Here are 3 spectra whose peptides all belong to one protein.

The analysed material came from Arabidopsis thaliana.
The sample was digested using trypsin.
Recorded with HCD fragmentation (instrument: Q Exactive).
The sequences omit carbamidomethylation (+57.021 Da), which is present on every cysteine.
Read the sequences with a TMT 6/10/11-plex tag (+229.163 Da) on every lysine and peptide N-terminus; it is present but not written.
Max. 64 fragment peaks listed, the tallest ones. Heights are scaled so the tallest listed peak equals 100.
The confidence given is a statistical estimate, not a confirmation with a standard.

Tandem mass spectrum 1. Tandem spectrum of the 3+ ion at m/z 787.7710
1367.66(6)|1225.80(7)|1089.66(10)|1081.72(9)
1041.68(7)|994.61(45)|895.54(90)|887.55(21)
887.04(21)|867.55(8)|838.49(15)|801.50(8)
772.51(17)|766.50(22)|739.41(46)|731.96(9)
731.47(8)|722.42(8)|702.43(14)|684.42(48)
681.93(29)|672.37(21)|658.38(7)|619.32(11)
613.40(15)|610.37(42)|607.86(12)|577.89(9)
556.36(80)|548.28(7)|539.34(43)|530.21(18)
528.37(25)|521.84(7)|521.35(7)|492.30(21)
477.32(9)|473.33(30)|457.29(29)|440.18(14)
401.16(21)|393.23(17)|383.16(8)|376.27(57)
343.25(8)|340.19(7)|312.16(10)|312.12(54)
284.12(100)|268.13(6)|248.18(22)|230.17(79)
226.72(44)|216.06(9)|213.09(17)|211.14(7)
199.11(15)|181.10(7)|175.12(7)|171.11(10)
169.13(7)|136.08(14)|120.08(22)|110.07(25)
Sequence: LNVPLEVPTSDEVEAYK
Reliability: very likely
Fragment assignments: imm(Y) (136.08); tag ion (230.17); internal PLE (340.19); b1 (343.25); y1 (376.27); internal PTSD (401.16); b2 (457.29); a3 (528.37); internal PTSDE (530.21); y2 (539.34); b3 (556.36); y3 (610.37); y4 (739.41); b5 (766.50); y5 (838.49); a6 (867.55); b6 (895.54); b7 (994.61)

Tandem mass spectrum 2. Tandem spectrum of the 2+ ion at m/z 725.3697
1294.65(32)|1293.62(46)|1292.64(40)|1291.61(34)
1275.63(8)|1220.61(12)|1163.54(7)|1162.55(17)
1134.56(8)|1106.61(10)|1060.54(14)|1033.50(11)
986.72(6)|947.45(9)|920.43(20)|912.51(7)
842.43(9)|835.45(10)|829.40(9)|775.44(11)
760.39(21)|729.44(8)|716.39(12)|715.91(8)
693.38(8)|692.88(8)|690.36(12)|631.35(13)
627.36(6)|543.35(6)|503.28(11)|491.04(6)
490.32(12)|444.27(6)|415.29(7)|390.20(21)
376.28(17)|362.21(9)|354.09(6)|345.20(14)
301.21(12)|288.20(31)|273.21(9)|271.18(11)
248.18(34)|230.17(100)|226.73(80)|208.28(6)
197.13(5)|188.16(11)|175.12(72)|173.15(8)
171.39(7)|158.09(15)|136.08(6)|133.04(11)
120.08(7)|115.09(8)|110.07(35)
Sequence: CLQECLELR
Reliability: near certain
Fragment assignments: imm(C(cam)) (133.04); y1-NH3 (158.09); y1 (175.12); tag ion (230.17); y2-NH3 (271.18); y2 (288.20); a1 (362.21); b1 (390.20); b2 (503.28); b3 (631.35); y5 (690.36); precursor-H2O++ (716.39); b4 (760.39); b5 (920.43); y7 (947.45); b6 (1033.50); y8 (1060.54); a7 (1134.56); b7 (1162.55); b7 isotope (1163.54); b8 (1275.63)

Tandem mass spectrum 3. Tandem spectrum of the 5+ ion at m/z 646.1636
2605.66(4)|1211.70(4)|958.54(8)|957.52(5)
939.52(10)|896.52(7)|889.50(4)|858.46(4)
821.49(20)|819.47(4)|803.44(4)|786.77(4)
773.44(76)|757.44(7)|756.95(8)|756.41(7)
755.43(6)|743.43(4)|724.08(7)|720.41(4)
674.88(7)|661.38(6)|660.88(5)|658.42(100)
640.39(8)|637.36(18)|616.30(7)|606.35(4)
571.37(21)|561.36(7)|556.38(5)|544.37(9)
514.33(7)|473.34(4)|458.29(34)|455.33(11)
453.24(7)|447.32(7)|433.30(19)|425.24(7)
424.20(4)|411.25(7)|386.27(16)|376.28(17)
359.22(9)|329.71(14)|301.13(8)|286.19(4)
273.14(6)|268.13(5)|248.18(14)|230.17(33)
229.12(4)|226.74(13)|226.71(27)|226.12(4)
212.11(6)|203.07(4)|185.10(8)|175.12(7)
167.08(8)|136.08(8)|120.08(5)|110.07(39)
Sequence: EVISDPSTPKPNTEPFAHYPQGK
Reliability: near certain
Fragment assignments: imm(H) (110.07); imm(F) (120.08); imm(Y) (136.08); internal PS-H2O (167.08); internal PS (185.10); internal SD (203.07); internal PN (212.11); internal PQ (226.12); tag ion (230.17); internal HY-CO (273.14); internal HY (301.13); y4++ (329.71); b1 (359.22); y1 (376.28); y5++ (411.25); y9+++ (425.24); y2 (433.30); internal PFAH (453.24); internal PK (455.33); b2 (458.29); internal TPK (556.38); y3 (561.36); b3 (571.37); internal PFAHY (616.30); y9++ (637.36); b4-H2O (640.39); b4 (658.42); b5-H2O (755.43); b10++ (756.95); y16+++ (757.44); b5 (773.44); y5 (821.49); b20+++ (889.50); internal PKPNTE (896.52); b7-H2O (939.52); b7 (957.52); y6 (958.54)

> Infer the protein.
AMP deaminase (AMPD, O80452).

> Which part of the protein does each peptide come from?
LNVPLEVPTSDEVEAYK (233-249), CLQECLELR (250-258), EVISDPSTPKPNTEPFAHYPQGK (273-295).

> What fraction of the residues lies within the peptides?
They account for 49 of the protein's 839 residues (6%).